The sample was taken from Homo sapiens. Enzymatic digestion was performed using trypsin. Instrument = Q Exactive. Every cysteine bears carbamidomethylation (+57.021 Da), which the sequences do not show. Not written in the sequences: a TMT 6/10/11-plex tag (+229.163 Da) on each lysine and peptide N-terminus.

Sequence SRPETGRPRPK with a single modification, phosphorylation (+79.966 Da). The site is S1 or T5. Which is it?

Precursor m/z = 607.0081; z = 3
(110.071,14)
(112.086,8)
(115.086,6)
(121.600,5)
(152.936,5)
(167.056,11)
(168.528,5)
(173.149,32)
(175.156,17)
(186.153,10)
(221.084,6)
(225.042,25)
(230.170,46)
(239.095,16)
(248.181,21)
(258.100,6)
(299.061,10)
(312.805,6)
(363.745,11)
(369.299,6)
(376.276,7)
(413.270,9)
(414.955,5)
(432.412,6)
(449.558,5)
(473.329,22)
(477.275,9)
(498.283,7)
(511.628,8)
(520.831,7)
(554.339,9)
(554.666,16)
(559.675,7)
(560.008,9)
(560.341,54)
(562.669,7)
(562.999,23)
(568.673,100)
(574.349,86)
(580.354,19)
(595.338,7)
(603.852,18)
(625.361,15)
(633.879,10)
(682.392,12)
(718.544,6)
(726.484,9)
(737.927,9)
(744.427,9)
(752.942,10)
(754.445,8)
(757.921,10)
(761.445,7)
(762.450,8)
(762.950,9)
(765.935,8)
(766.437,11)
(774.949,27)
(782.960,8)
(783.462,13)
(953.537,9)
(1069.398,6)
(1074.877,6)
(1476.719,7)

Ion(s) y7^2 at 520.831 and y9^2 at 633.879: match for S1, no match for T5. The modified residue is S1: S[Phospho]RPETGRPRPK.

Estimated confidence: 99%
Peak labels:
112.09 immonium R-NH3
230.17 intact tag
363.75 y4^2
376.28 y1
473.33 y2
498.28 b7-H3PO4^2
520.83 y7^2
574.35 parent-H3PO4^3
625.36 y9-NH3^2
633.88 y9^2
726.48 y4